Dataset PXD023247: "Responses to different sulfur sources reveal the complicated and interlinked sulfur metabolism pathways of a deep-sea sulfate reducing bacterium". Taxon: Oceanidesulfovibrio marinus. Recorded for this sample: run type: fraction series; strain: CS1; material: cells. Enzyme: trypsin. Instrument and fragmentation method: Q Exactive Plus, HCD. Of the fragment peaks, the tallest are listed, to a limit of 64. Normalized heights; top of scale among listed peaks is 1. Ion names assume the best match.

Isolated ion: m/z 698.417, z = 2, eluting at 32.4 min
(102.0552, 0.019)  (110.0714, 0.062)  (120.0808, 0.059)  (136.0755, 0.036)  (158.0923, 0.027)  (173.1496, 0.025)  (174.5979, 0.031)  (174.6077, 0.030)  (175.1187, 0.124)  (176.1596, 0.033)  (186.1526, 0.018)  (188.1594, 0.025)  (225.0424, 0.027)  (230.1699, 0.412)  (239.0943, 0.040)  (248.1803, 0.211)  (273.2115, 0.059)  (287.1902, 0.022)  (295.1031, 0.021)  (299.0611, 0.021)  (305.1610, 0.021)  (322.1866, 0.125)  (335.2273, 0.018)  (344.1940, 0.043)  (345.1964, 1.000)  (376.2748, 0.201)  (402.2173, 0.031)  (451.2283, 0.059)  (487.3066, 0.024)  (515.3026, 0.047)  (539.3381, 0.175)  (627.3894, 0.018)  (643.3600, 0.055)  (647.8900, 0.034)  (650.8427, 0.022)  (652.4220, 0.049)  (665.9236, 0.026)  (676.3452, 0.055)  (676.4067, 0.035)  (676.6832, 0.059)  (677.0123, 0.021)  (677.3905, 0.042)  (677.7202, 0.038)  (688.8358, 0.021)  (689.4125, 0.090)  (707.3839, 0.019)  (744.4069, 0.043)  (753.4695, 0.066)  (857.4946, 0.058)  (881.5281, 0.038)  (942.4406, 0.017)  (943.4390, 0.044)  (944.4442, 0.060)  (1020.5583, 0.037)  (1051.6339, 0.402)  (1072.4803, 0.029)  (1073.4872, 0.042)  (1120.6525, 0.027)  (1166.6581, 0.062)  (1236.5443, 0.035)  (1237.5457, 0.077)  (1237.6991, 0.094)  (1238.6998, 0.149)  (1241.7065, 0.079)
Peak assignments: 376.27 y1 +K(tmt), 539.34 y2 +Y, 652.42 y3 +I, 753.47 y4 +T, 881.53 y5 +Q, 1051.63 y7 +GL, 345.20 b1 +(tmt)-N(deam), 402.22 b2 +G, 515.30 b3 +L, 643.36 b4 +Q, 744.41 b5 +T, 857.49 b6 +I, 1020.56 b7 +Y, 487.31 a3, 689.41 p-H2O++, 136.08 Y immonium, 230.17 tag ion
Peptide: (tmt)-N(deam)GLQTIYK(tmt) - 99%
Elemental formula: C58[13C]8H108N12[15N]2O18
Calculated monoisotopic mass: 1394.8175 Da
Matched intensity: 55%
Bonds covered: 7 of 7
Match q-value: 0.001
Precursor neutral mass: 1394.819 Da
Order not fixed by the main ion series: none